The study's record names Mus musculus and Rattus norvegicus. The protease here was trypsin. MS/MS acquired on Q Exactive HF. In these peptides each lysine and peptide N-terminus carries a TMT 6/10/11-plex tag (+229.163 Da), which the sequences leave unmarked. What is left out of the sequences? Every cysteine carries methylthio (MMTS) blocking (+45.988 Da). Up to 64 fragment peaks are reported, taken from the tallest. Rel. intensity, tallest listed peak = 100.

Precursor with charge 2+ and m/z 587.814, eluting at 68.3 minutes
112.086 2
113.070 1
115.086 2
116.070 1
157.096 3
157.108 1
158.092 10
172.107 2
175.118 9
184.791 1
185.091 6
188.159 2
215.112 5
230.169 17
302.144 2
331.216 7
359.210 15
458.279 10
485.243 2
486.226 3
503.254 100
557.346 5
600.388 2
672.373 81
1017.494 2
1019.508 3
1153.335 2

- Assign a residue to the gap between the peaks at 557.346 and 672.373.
  Peak-to-peak difference 115.027; matches aspartate (D), residue mass 115.027.

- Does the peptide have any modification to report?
  None.

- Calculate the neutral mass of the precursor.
  1173.613 Da [(m/z − 1.00728) × 2].

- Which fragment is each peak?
  112.09 -> imm(R-NH3), 157.10 -> PS-CO internal, 157.11 -> y1-H2O, 158.09 -> y1-NH3, 175.12 -> y1, 185.09 -> PS internal, 215.11 -> y2-NH3, 230.17 -> whole tag, 302.14 -> y3-NH3, 331.22 -> a1, 359.21 -> b1, 458.28 -> b2, 485.24 -> y5-H2O, 486.23 -> y5-NH3, 503.25 -> y5, 557.35 -> b3, 672.37 -> b4

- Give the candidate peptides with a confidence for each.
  {"EVVDPSSGR": "98%"}

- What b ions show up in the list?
  b1, b2, b3 and b4.

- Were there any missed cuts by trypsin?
  No, none.

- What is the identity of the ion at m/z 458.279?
  m/z 458.279 is assigned as b2, that is, the first 2 residues (EV), charge 1+.